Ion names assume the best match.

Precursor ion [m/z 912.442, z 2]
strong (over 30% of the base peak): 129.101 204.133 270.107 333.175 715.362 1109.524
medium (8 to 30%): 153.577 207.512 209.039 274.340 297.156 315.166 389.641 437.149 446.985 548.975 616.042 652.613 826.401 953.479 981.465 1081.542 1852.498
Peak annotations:
204.133  y2
333.175  y3
715.362  y7
981.465  b10
1109.524  b11
129.101  y1-H2O
315.166  y3-H2O
826.401  y8-NH3
953.479  a10
270.107  int(PGD)
297.156  int(PAQ)
Interpretation: LDRDGQAGPAQPGDLEGK
Match probability: 0.60
Competing matches: nothing close
Neutral mass: 1822.869 Da

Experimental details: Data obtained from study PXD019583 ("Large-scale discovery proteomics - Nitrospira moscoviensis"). Derived from Nitrospira moscoviensis. Digestion protease: trypsin. Which instrument? Q Exactive.